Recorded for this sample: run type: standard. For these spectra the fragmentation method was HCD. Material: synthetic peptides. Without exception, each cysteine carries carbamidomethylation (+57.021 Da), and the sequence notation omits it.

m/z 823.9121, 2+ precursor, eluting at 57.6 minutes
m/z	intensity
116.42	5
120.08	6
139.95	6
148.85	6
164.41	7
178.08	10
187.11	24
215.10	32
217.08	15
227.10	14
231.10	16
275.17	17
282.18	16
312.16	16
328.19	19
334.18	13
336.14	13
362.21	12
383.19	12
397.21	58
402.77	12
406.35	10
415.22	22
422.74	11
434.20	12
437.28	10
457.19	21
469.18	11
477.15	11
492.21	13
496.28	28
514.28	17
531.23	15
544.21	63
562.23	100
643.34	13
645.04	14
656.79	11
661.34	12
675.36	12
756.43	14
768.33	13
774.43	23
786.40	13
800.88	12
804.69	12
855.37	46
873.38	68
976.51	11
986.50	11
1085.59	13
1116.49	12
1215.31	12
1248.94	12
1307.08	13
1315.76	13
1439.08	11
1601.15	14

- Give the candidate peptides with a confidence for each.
  DVLSVFLPDVPETES
Posterior probability: 99%

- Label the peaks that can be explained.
  Imm-F 120.08, a2 187.11, b2 215.10, y2-H2O 217.08, internal PE 227.10, internal ET 231.10, internal PDV 312.16, b3 328.19, internal SVF 334.18, y3 336.14, b4-H2O 397.21, b4 415.22, internal PETE 457.19, b5-H2O 496.28, b5 514.28, y5 562.23, b6-H2O 643.34, b6 661.34, b7-H2O 756.43, b7 774.43, y8-H2O 855.37, y8 873.38, b9 986.50, b10 1085.59